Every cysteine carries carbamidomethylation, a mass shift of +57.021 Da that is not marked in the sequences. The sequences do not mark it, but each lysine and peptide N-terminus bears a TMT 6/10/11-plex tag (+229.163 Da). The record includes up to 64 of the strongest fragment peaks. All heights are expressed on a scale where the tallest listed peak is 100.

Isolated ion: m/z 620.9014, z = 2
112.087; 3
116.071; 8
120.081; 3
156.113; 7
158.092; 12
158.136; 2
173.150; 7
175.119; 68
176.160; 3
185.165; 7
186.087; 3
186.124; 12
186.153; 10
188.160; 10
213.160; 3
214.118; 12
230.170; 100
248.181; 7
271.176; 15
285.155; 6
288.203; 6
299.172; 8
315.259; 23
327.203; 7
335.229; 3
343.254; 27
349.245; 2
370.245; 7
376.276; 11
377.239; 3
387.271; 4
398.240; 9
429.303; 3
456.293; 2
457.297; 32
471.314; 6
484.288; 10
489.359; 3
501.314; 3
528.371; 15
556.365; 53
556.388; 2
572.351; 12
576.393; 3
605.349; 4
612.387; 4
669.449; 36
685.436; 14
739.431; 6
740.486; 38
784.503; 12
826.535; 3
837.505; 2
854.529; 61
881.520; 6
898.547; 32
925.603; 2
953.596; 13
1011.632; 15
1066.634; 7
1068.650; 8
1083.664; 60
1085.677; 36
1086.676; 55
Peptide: LNVLANVIR
How sure: 0.99
Elemental formula: C53[13C]4H102N15[15N]O14 | Monoisotopic mass: 1239.7866 Da | Explained intensity: 71% | Cleavages seen: 8 of 8 | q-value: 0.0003 | Residues whose order the peaks leave open: none
What each peak is: imm R-NH3 = 112.087; y1-NH3 = 158.092; y1 = 175.119; internal VL-CO = 185.165; internal AN = 186.087; internal NV-CO = 186.124; internal VL = 213.160; internal NV = 214.118; intact tag = 230.170; y2-NH3 = 271.176; internal ANV = 285.155; y2 = 288.203; internal LAN = 299.172; a1 = 315.259; internal NVL = 327.203; b1 = 343.254; y3-NH3 = 370.245; y3 = 387.271; internal NVLA = 398.240; a2 = 429.303; b2 = 457.297; y4-NH3 = 484.288; y4 = 501.314; a3 = 528.371; b3 = 556.365; y5 = 572.351; prec-NH3 2+ = 612.387; b4 = 669.449; y6 = 685.436; b5 = 740.486; y7 = 784.503; a6 = 826.535; b6-NH3 = 837.505; b6 = 854.529; y8-NH3 = 881.520; y8 = 898.547; a7 = 925.603; b7 = 953.596

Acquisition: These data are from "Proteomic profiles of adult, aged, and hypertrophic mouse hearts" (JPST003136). Taxonomy: Mus musculus. Sample conditions: strain: C57BL/6J; material: heart left ventricle. Proteins were digested with trypsin. Fragmentation was carried out by HCD, with Q Exactive as the instrument.